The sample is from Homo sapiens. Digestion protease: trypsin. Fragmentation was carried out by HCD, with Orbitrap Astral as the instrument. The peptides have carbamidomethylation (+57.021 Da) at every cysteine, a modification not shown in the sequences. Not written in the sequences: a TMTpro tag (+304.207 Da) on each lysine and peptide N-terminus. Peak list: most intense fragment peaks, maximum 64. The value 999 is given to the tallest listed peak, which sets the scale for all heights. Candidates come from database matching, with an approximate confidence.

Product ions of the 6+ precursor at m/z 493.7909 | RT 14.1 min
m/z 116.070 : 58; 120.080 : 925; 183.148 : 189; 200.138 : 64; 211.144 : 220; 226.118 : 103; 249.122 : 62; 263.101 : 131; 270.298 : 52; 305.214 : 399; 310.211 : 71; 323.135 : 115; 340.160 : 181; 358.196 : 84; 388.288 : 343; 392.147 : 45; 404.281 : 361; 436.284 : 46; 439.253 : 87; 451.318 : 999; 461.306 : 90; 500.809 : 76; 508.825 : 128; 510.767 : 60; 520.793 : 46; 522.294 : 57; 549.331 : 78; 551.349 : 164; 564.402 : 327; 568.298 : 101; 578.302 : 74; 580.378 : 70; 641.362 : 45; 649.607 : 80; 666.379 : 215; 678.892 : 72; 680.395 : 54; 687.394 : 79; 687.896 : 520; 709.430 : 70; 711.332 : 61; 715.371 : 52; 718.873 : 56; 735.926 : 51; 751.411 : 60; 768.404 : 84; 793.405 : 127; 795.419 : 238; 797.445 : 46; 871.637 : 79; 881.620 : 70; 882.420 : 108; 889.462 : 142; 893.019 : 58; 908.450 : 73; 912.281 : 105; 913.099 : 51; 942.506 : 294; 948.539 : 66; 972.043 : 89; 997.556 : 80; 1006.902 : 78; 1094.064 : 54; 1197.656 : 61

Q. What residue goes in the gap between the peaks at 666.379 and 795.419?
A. Subtraction gives 129.040, which matches the residue mass of glutamate (E) (129.043).

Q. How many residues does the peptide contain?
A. The peptide is 17 residues long.

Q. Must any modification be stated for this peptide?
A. Negative.

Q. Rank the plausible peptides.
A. VFDEFKPLVEEPQNLIK 0.99

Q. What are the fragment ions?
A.
451.318: y1+
120.080: immonium F
687.896: b6++
305.214: cleaved tag
404.281: b1+
564.402: y2+
795.419: b4+
211.144: PL internal
666.379: b3+
183.148: PL-CO internal
340.160: PQN internal
551.349: b2+
263.101: FD internal
508.825: y6++
226.118: PQ internal
568.298: PLVEE internal
439.253: PLVE internal
687.394: y9++
678.892: b6-H2O++
310.211: PLV internal
580.378: FK internal
1197.656: b15++

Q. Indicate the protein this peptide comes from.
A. Albumin (ALB, P02768), residues 397 to 413.

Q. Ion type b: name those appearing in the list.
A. b1, b2, b3, b4, b6 and b15.

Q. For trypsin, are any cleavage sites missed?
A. No.

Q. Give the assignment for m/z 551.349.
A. m/z 551.349 is labelled b2+, which refers to the first 2 residues (VF), charge 1+.